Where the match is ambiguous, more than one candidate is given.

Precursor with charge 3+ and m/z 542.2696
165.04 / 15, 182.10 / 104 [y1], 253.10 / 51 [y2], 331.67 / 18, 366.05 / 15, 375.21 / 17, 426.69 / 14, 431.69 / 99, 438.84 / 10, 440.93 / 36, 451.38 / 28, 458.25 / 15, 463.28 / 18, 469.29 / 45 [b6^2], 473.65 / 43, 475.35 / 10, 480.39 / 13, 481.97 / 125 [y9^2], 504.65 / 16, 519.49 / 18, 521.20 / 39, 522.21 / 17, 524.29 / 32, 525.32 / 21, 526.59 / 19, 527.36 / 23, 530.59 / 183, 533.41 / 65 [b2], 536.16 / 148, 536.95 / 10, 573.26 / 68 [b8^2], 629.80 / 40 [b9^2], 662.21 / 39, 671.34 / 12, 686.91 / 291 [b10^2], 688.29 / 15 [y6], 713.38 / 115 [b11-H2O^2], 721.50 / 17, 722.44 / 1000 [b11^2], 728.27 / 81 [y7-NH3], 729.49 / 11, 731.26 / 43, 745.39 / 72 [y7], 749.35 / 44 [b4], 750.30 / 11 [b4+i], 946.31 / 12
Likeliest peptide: [+304.2071]-EVESMGAHLNAY, 0.99
Mods: a TMTpro tag on the N-terminus; Formula: C64[13C]7H110N16[15N]2O23S; Calculated mass: 1623.7887 Da; Mass error: -1.1 ppm; Cleavages seen: 9 of 11; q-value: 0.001; Source protein: Cytochrome b-c1 complex subunit 1, mitochondrial (UQCRC1, P31930); Observed mass: 1623.787 Da; Cleavage: one end was not made by the enzyme

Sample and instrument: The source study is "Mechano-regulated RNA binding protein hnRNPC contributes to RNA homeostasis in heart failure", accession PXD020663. The sample originates from Homo sapiens. Peptides were generated by digestion with trypsin. The measurements used Orbitrap Fusion Lumos as the mass spectrometer and CID for fragmentation. Low-resolution MS/MS; allow 0.5 m/z on fragment masses.